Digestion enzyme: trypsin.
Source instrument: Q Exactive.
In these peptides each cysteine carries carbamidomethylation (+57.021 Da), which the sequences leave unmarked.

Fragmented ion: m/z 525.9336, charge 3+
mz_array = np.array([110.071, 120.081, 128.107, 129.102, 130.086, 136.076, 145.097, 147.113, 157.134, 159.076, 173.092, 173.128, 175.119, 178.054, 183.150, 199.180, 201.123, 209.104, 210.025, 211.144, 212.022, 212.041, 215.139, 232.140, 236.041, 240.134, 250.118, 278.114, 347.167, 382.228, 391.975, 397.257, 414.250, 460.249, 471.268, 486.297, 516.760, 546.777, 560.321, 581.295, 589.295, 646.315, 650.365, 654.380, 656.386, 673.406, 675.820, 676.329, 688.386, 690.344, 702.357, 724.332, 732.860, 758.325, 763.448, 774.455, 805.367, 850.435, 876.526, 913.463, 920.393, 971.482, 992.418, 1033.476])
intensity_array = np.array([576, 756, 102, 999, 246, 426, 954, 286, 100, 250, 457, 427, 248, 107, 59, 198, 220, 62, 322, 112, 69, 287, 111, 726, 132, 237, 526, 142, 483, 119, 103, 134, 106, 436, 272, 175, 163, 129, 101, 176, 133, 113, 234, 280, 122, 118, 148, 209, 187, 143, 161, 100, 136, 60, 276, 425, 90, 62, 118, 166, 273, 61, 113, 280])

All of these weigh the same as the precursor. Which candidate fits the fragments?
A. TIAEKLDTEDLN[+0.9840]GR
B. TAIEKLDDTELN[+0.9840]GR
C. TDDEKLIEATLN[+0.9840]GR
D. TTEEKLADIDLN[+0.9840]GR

B, sequence TAIEKLDDTELN[+0.9840]GR.

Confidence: 0.99
Fragment matches: 145.097 a2; 173.092 b2; 175.119 y1; 232.140 y2; 347.167 y3; 460.249 y4; 581.295 y10++; 589.295 y5; 656.386 b6; 690.344 y6; 702.357 y12++; 805.367 y7; 920.393 y8; 1033.476 y9